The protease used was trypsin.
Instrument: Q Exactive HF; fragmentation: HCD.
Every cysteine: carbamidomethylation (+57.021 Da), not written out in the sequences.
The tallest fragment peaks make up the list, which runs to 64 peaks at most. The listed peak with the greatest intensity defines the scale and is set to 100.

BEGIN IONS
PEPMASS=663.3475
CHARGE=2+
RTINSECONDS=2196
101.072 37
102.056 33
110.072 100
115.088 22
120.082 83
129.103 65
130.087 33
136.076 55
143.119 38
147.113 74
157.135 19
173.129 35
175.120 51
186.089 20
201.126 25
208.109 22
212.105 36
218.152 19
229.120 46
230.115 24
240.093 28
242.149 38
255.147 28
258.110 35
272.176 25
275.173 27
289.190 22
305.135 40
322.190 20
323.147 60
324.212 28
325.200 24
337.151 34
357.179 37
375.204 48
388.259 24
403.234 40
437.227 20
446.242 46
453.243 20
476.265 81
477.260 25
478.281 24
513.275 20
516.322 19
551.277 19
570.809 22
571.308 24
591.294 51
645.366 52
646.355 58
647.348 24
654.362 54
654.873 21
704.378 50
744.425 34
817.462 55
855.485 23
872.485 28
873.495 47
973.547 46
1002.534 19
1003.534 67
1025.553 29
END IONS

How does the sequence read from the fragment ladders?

The precursor at m/z 663.3475, charge 2+, has a neutral mass of 1324.680 Da.

y ions read from the C-terminal end; the starting point is water plus a proton (19.018):
y1 175.120: +156.102 = R
y2 272.176: +97.056 = P
y4 476.265: +204.089 = a gap consistent with F + G
y5 591.294: +115.029 = D
y6 704.378: +113.084 = L/I
y7 817.462: +113.084 = L/I
y8 1003.534: +186.072 = W
How far from the last y ion to MH+? 322.15 = a stretch of undetermined residues

Here is the b series, read from the N-terminus and starting from a proton (1.007):
b2 186.089: +185.082 = a gap consistent with A + N, or G + Q
b3 323.147: +137.058 = H

Together the steps give [185.082 Da]HWLLD[204.089 Da]PR, with each open stretch written as its mass. Leu and Ile weigh the same, so both are written L.

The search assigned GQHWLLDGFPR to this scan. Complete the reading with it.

185.082 = GQ (calculated 185.080)
204.089 = GF (calculated 204.090)
Calculated mass 1324.668 Da; observed 1324.680 Da.

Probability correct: 99%
Fragment matches: 175.12 y1 | 272.18 y2 | 476.27 y4 | 591.29 y5 | 704.38 y6 | 817.46 y7 | 1003.53 y8 | 570.81 y9^2 | 186.09 b2 | 323.15 b3 | 255.15 y2-17 | 305.14 b3-18 | 101.07 imm Q | 110.07 imm H | 120.08 imm F | 571.31 y9^2+i